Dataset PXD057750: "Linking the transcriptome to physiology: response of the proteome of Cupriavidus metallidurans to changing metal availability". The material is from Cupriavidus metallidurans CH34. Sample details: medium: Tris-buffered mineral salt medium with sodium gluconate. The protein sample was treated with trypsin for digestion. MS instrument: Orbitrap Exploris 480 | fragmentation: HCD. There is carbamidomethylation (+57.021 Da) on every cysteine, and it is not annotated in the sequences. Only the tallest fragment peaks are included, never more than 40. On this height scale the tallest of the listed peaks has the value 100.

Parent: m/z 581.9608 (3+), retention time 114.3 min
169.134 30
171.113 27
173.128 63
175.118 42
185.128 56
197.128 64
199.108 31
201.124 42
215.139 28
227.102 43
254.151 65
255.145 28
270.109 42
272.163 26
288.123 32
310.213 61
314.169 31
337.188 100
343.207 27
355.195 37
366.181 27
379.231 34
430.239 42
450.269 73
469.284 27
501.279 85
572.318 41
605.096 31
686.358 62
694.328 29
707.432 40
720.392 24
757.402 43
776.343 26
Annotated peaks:
| m/z | ion |
|---|---|
| 175.118 | y(1) |
| 255.145 | y(2)-NH3 |
| 270.109 | b(3)-H2O |
| 288.123 | b(3) |
| 314.169 | EIA internal |
| 343.207 | y(3) |
| 430.239 | y(4) |
| 501.279 | y(5) |
| 572.318 | y(6) |
| 686.358 | y(7) |
| 757.402 | y(8) |
Hits:
* ASEIAEIMAAANAASAPR [90%]
Modifications: none; Formula: C72H122N22O26S; Monoisotopic mass: 1742.8621 Da; Share of listed intensity explained: 33%; Source protein: Probable septum site-determining protein MinC (minC, Q1LSF5); Residues: 153-170; Species: Cupriavidus metallidurans; Measured neutral mass: 1742.861 Da